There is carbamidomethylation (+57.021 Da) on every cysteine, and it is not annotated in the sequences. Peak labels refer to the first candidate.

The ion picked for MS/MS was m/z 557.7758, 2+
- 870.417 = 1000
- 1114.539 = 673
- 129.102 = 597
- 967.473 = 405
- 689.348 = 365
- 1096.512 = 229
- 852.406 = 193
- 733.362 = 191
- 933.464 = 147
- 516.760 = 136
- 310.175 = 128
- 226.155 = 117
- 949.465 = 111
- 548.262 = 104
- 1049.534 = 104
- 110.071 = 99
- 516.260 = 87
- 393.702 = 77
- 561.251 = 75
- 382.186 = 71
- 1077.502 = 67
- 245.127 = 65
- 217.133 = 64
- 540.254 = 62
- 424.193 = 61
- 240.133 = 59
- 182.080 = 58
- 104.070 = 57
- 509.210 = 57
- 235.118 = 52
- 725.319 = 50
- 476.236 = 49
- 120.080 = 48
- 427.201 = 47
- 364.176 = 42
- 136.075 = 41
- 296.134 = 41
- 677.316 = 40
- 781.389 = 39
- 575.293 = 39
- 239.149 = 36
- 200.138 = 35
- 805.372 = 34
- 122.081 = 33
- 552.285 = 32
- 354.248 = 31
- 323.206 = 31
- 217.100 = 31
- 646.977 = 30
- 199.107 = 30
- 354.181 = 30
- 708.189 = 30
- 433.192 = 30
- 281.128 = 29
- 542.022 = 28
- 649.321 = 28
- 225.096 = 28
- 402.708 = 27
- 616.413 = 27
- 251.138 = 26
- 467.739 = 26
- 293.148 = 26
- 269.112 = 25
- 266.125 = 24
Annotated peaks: 870.417 [y7], 1114.539 [precursor], 967.473 [y8], 852.406 [y7-H2O], 733.362 [y6], 933.464 [b8], 310.175 [y2], 949.465 [y8-H2O], 110.071 [imm H], 382.186 [b3], 245.127 [b2], 217.133 [a2], 540.254 [b5], 424.193 [int. SAHQ], 182.080 [y1], 235.118 [int. PH], 120.080 [imm F], 427.201 [y7-NH3²⁺], 364.176 [b3-H2O], 136.075 [imm Y], 296.134 [int. HSA], 677.316 [b6], 575.293 [y4], 805.372 [b7], 433.192 [int. HSAH], 649.321 [a6], 225.096 [int. HS], 293.148 [y2-NH3], 266.125 [int. HQ]
Top candidate: FPHSAHQKY (99%)
Modifications: none
Formula: C52H71N15O13
Theoretical neutral mass: 1113.5356 Da
Precursor mass error: +1.3 ppm
Backbone bonds with an ion: 7 of 8
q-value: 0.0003
Protein match: Large ribosomal subunit protein eL14 (RPL14, P50914)
Residues: 64-72
Neutral mass: 1113.537 Da

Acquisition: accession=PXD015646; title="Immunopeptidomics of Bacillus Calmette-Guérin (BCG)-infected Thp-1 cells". The sample: organism: Homo sapiens infected with Mycobacterium bovis BCG; strain: THP-1; material: macrophage-like cells (PMA-differentiated); treatment: infection with BCG-GFP; extract: HLA class I-bound peptides (W6/32 immunoprecipitation); fraction: pooled odd HPLC fractions. No digest: the peptides were measured without adding a protease. The instrument was Orbitrap Fusion Lumos.